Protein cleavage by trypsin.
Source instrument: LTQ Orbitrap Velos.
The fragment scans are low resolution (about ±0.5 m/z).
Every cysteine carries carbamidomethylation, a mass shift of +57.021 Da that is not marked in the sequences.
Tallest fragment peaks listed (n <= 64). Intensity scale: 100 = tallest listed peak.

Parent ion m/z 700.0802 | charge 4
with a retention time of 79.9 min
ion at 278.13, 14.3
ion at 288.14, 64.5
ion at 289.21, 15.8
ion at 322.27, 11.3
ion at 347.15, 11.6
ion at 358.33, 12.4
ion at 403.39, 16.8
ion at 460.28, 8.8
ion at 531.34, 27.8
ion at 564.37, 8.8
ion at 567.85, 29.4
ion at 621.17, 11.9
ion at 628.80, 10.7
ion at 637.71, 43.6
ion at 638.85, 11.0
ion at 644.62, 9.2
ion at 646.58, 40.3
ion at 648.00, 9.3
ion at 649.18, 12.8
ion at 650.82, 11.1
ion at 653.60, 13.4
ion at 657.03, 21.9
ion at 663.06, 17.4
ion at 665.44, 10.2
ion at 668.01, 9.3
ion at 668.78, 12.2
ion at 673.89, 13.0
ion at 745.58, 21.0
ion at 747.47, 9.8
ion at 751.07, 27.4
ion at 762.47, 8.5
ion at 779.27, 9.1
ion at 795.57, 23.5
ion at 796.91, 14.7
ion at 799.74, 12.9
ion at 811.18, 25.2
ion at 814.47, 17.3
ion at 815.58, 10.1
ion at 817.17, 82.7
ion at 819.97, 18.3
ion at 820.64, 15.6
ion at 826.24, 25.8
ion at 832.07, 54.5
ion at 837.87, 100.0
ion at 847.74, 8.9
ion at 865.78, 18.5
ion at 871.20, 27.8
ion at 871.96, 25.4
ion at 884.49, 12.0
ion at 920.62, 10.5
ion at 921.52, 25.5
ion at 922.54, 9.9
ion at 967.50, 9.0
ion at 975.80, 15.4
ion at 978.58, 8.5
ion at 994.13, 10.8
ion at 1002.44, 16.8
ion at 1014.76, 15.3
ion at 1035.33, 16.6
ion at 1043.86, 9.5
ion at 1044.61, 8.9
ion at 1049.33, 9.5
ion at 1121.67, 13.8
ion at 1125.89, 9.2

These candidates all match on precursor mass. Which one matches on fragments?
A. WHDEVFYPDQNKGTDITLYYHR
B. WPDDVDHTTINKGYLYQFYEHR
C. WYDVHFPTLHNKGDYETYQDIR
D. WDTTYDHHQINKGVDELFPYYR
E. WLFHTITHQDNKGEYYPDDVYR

C fits best.

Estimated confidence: firm, 98%
Marked peaks:
ion	m/z
y2	288.14
a2	322.27
y3	403.39
y4	531.34
b4	564.37
b10²⁺	649.18
y6	795.57
y20³⁺	817.17
y13²⁺	819.97
b20³⁺	837.87
y16²⁺	975.80
y17²⁺	1049.33